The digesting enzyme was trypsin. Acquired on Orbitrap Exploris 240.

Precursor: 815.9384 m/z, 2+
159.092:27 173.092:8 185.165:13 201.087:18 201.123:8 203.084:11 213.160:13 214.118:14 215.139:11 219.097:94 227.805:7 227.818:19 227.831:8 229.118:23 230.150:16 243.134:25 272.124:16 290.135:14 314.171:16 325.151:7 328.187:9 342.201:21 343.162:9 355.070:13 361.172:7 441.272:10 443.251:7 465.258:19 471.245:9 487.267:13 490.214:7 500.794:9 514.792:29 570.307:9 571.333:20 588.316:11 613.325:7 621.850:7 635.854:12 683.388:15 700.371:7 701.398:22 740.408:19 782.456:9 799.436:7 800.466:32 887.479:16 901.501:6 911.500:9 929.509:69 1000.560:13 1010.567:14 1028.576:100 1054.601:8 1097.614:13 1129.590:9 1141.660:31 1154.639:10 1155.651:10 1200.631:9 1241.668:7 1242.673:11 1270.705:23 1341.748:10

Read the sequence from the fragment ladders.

Precursor: m/z 815.9384; charge: 2+; neutral mass: 1629.862 Da.

y ions, from the C-terminus, starting at water plus a proton (19.018):
y2 219.097: +200.079 = perhaps A + E, or C + P (order unknown)
y3 290.135: +71.038 = A
y4 361.172: +71.037 = A
y5 490.214: +129.042 = E
Last y ion to whole peptide (MH+): 1140.66 = a stretch of undetermined residues

b series read N-terminus first; origin at a proton (1.007):
b2 230.150: +229.143 = perhaps K + T (order unknown)
b4 487.267: +257.117 = perhaps A + W, or E + Q (order unknown)
b5 588.316: +101.049 = T
b6 701.398: +113.082 = L/I
b7 800.466: +99.068 = V
b8 929.509: +129.043 = E
b9 1028.576: +99.067 = V
b10 1141.660: +113.084 = L/I
b11 1270.705: +129.045 = E
b12 1341.748: +71.043 = A
Last b ion to MH+ minus water: 271.11 = perhaps D + R (order unknown)

Combined: [229.143][257.117]TLVEVLEAA[200.079]. These steps give only the mass of each gap. Each L may be isoleucine.

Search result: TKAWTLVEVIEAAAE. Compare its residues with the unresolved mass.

Gap 229.143 -> TK (229.143)
Gap 257.117 -> AW (257.116)
Gap 200.079 -> AE (200.080)
Total: 1629.861 Da calculated, 1629.862 Da from the precursor.

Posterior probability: 0.99
Explained peaks: 1028.58 is b9, 219.10 is y2, 929.51 is b8, 800.47 is b7, 1141.66 is b10, 514.79 is b9^2, 159.09 is immonium W, 243.13 is IE internal, 1270.71 is b11, 229.12 is VE internal, 701.40 is b6, 342.20 is LVE internal, 571.33 is b10^2, 465.26 is b8^2, 201.09 is y2-H2O, 314.17 is IEA internal, 230.15 is b2, 272.12 is y3-H2O, 683.39 is b6-H2O, 214.12 is AAA internal, 1010.57 is b9-H2O, 290.14 is y3, 185.17 is LV-CO internal, 487.27 is b4, 213.16 is LV internal, 635.85 is b11^2, 215.14 is TL internal, 588.32 is b5, 1341.75 is b12, 441.27 is LVEV internal, 328.19 is VEV internal, 570.31 is b5-H2O, 471.25 is EVIE internal, 782.46 is b7-H2O, 343.16 is y4-H2O, 911.50 is b8-H2O, 201.12 is VE-CO internal, 361.17 is y4, 443.25 is TLVE internal, 490.21 is y5